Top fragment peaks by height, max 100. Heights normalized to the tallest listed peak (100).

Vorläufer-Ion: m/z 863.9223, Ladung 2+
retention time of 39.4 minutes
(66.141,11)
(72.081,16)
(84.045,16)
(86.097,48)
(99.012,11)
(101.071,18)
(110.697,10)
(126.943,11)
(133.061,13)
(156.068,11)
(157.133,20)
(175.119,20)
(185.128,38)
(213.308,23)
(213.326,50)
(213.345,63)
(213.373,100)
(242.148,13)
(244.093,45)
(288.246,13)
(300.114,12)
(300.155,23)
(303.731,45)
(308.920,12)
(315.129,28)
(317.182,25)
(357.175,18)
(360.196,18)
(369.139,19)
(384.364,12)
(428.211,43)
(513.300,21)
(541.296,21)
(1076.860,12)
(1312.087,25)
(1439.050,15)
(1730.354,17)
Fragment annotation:
y1 +R: 175.119
y3 +GQ: 360.196
b2 +LA: 185.128
b3 +D: 300.155
b4 +Q: 428.211
b5 +L: 541.296
a2: 157.133
a5: 513.300
int(ADQ): 315.129
int(DQL): 357.175
imm. E-H2O: 84.045
imm. L/I: 86.097
imm. Q: 101.071
What it could be:
* LADQLNTPAGQEEGQR (confidence 0.90)
Modifications: none | Calculated mass: 1725.8282 Da | Intensity explained: 36% | Bond coverage: 6 of 15 | Protein match: HD domain protein (FTRO_0080450, A0A3F3H2I5) | Location: 184-199 | Stretches of unproven order: L1-A2, N6-E13, G14-Q15

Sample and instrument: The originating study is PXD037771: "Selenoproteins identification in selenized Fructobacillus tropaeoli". The sample material stems from Fructobacillus tropaeoli. Enzymatic digestion was performed using trypsin. Fragment spectra were generated by HCD and measured on Q Exactive HF.